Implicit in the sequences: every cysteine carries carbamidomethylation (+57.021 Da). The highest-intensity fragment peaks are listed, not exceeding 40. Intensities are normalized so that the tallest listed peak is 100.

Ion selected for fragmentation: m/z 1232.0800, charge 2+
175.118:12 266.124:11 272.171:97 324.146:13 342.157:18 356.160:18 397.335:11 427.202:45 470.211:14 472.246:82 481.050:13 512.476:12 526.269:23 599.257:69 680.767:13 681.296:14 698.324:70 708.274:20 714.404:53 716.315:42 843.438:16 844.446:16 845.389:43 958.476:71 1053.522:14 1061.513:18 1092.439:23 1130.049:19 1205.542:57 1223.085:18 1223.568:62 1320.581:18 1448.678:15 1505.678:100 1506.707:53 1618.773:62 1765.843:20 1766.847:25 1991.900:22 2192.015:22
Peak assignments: {"y1": 175.12, "y2": 272.17, "y4": 472.25, "y6": 716.32, "y10": 1092.44, "y11": 1205.54, "y12": 1320.58, "y13": 1448.68, "y14": 1505.68, "y15": 1618.77, "y16": 1765.84, "y19++": 1061.51, "y20++": 1130.05, "b3": 342.16, "b4": 470.21, "b5": 599.26, "b6": 698.32, "b7": 845.39, "b8": 958.48, "b18": 1991.90, "b20": 2192.02, "b3-H2O": 324.15, "b6-NH3": 681.30, "precursor-H2O++": 1223.09, "precursor-NH3++": 1223.57, "internal HQ": 266.12, "y16 M+1": 1766.85}
Leading candidate: GFHQEVFLGKDLGGFDEDAEPR
Estimated probability: 0.99
Next best: n/a
Monoisotopic mass: 2462.1503 Da
Error: -2.0 ppm
Share of listed intensity explained: 77%
Bonds covered: 15 of 21
From protein: 45 kDa calcium-binding protein (SDF4, Q9BRK5)
Taxon: Homo sapiens
Precursor neutral mass: 2462.145 Da

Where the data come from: The biological source of the sample is Homo sapiens. Cleaved with trypsin. The technique used to fragment the peptides was HCD.